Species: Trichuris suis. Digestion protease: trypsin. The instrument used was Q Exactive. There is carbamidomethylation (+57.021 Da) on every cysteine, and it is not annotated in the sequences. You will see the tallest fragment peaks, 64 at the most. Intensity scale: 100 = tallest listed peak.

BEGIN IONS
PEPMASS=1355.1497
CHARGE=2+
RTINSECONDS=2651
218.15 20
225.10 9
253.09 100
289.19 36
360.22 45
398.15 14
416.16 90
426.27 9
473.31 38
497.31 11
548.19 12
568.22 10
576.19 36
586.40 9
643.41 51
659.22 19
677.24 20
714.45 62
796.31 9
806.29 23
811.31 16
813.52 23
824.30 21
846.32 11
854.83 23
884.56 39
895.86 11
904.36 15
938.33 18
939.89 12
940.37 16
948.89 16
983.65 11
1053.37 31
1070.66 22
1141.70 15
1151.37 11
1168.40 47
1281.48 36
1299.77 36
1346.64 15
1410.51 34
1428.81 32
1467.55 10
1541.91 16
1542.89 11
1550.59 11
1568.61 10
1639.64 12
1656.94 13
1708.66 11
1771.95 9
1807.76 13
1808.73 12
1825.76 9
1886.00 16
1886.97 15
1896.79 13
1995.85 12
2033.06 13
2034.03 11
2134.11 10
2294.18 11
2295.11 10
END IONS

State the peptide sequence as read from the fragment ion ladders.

Given a precursor m/z of 1355.1497 and a charge of 2+, the neutral mass equals 2708.285 Da.

Take water plus a proton (19.018) as the start and read the y series from the C-terminus:
y2 218.15: +199.13 = a mass that would fit A + K
y3 289.19: +71.04 = A
y4 360.22: +71.03 = A
y5 473.31: +113.09 = L/I
y6 586.40: +113.09 = L/I
y7 643.41: +57.01 = G
y8 714.45: +71.04 = A
y9 813.52: +99.07 = V
y10 884.56: +71.04 = A
y12 1070.66: +186.10 = a mass that would fit S + V
y13 1141.70: +71.04 = A
y15 1299.77: +158.07 = a mass that would fit A + S, or G + T
y16 1428.81: +129.04 = tentatively E
y17 1541.91: +113.10 = L/I
y18 1656.94: +115.03 = D
y19 1771.95: +115.01 = D
y20 1886.00: +114.05 = N
y21 2033.06: +147.06 = F
y22 2134.11: +101.05 = T
Gap between the last y ion and the whole peptide (MH+): 575.18 = a gap (residues unknown)

b-ion series, N-terminus onward, starting at 1.007 (a proton):
b2 253.09: +252.08 = a mass that would fit D + H
b3 416.16: +163.07 = Y
b4 576.19: +160.03 = C(+57.02)
b5 677.24: +101.05 = T
b6 824.30: +147.06 = F
b7 938.33: +114.03 = N
b8 1053.37: +115.04 = D
b9 1168.40: +115.03 = D
b10 1281.48: +113.08 = L/I
b11 1410.51: +129.03 = tentatively E
b? 1639.64: +229.13 = a mass that would fit K + T
b? 1896.79: +257.15 = a mass that would fit E + K, or R + T
b? 1995.85: +99.06 = V

Result: <gap 252.08>YCTFNDDL<gap 129.03><gap 158.07>A<gap 186.10>AVAGLLAA<gap 199.13>, incomplete where a mass is shown. L = Leu or Ile.

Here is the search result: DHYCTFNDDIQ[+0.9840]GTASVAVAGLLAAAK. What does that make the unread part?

252.08: DH, 252.086 by calculation
129.03: Q[+0.9840], 129.043 by calculation
158.07: GT, 158.069 by calculation
186.10: SV, 186.100 by calculation
199.13: AK, 199.132 by calculation
Calculated mass 2708.275 Da; observed 2708.285 Da.

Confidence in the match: 99%
Identified fragments:
m/z 218.15: y2
m/z 225.10: a2
m/z 253.09: b2
m/z 289.19: y3
m/z 360.22: y4
m/z 398.15: b3-H2O
m/z 416.16: b3
m/z 473.31: y5
m/z 548.19: a4
m/z 576.19: b4
m/z 586.40: y6
m/z 643.41: y7
m/z 659.22: b5-H2O
m/z 677.24: b5
m/z 714.45: y8
m/z 796.31: a6
m/z 806.29: b6-H2O
m/z 811.31: b14-H2O^2
m/z 813.52: y9
m/z 824.30: b6
m/z 854.83: b15-H2O^2
m/z 884.56: y10
m/z 904.36: b16-H2O^2
m/z 938.33: b7
m/z 939.89: b17-H2O^2
m/z 940.37: b17-NH3^2
m/z 948.89: b17^2
m/z 1053.37: b8
m/z 1070.66: y12
m/z 1141.70: y13
m/z 1151.37: b9-NH3
m/z 1168.40: b9
m/z 1281.48: b10
m/z 1299.77: y15
m/z 1346.64: parent-NH3^2
m/z 1410.51: b11
m/z 1428.81: y16
m/z 1467.55: b12
m/z 1541.91: y17
m/z 1550.59: b13-H2O
m/z 1568.61: b13
m/z 1639.64: b14
m/z 1656.94: y18
m/z 1708.66: b15-H2O
m/z 1771.95: y19
m/z 1808.73: b16-NH3
m/z 1825.76: b16
m/z 1886.00: y20
m/z 1896.79: b17
m/z 1995.85: b18
m/z 2033.06: y21
m/z 2134.11: y22